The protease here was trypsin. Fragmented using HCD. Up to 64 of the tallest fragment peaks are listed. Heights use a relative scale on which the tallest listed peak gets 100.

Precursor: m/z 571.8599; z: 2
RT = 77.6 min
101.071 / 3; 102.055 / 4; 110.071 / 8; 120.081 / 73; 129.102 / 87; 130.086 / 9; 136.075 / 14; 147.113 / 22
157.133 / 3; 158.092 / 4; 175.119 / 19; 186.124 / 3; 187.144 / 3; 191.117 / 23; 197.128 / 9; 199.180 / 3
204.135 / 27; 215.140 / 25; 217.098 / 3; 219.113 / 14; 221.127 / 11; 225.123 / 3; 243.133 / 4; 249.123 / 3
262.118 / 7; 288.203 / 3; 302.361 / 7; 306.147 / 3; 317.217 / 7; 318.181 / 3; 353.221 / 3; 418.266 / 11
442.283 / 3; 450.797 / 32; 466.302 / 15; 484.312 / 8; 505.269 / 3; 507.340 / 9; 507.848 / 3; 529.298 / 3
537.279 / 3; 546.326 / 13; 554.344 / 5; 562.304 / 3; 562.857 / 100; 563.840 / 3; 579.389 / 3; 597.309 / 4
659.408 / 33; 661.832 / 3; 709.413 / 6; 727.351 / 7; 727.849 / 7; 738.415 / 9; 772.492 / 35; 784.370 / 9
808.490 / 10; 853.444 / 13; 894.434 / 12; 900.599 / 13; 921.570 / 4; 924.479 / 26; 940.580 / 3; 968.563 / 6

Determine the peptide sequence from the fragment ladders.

The precursor sits at m/z 571.8599 with charge 2+, so the neutral mass is 1141.705 Da.

y series, reading in from the C-terminus, initial value water plus a proton (19.018):
y1 147.113: +128.095 = K
y2 204.135: +57.022 = G
y3 317.217: +113.082 = L/I
y4 418.266: +101.049 = T
y5 546.326: +128.060 = Q
y6 659.408: +113.082 = L/I
y7 772.492: +113.084 = L/I
Subtracting the last y ion from MH+: 370.22 = an open gap

b series | from N-terminus | start H+ (1.007):
b2 243.133: +242.126 = maybe E + L/I, or K + N; order not shown
b4 484.312: +241.179 = maybe K + L/I; order not shown

Given the precursor mass, the b ion at 243.133 and the y ion at 772.492 break bonds that are 128.09 apart: K

Combined: [gap 242.126]KLLQTLGK. These steps give only the mass of each gap. Any L could be I.

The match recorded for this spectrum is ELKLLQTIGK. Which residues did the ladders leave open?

242.126 = EL (calculated 242.127)
Calculated mass 1141.707 Da; observed 1141.705 Da.

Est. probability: 0.99
Fragment annotation: {"immonium Q": 101.071, "a1": 102.055, "y1-H2O": 129.102, "y1-NH3": 130.086, "y1": 147.113, "y2-H2O": 186.124, "y2": 204.135, "a2": 215.140, "b2-H2O": 225.123, "b2": 243.133, "y3": 317.217, "b3-H2O": 353.221, "y4": 418.266, "y8-NH3++": 442.283, "y8++": 450.797, "b4-H2O": 466.302, "b4": 484.312, "y9++": 507.340, "y5-NH3": 529.298, "y5": 546.326, "p-H2O++": 562.857, "b5-H2O": 579.389, "y6": 659.408, "y7": 772.492, "b7-H2O": 808.490, "b8-H2O": 921.570}